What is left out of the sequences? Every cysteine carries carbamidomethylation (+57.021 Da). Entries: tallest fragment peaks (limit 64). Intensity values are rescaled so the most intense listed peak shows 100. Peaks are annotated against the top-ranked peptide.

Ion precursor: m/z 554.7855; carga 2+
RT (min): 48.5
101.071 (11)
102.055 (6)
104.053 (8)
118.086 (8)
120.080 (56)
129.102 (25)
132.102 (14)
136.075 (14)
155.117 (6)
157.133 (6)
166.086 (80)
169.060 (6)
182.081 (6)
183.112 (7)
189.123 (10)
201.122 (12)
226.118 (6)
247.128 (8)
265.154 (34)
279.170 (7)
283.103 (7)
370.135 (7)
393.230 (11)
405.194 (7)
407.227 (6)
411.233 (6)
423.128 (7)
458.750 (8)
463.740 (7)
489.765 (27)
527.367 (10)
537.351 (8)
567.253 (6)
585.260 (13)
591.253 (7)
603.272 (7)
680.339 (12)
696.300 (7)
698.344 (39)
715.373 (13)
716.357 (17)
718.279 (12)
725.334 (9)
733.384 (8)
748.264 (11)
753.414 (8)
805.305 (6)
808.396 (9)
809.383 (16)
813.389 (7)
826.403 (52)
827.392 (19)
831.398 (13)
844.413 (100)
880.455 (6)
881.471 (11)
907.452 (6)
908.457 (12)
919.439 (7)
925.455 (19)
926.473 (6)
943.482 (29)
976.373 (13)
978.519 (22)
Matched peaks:
* 166.086 = y1
* 265.154 = y2
* 603.272 = b6
* 716.357 = b7
* 844.413 = b8
* 943.482 = b9
* 169.060 = b2-H2O
* 283.103 = b3-H2O
* 370.135 = b4-H2O
* 585.260 = b6-H2O
* 698.344 = b7-H2O
* 826.403 = b8-H2O
* 827.392 = b8-NH3
* 102.055 = a1
* 183.112 = SL-H2O internal
* 201.122 = SL internal
* 101.071 = imm. Q
* 120.080 = imm. F
Peptide: EGNSKSLQVF [0.90]
PTMs: none
Chemical formula: C48H77N13O17
Cleavages seen: 4 of 9
Source protein: Protein mono-ADP-ribosyltransferase PARP9 (PARP9, Q8IXQ6)
Residues: 101-110
Precursor neutral mass: 1107.556 Da

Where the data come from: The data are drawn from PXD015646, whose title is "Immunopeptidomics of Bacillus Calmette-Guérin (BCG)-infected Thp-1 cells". Sample conditions: organism: Homo sapiens infected with Mycobacterium bovis BCG; strain: THP-1; material: macrophage-like cells (PMA-differentiated); treatment: infection with BCG-GFP; extract: HLA class I-bound peptides (W6/32 immunoprecipitation); fraction: pooled odd HPLC fractions. Was there a digestion step? No, the peptides were measured without protease treatment. Instrument for these spectra: Orbitrap Fusion Lumos.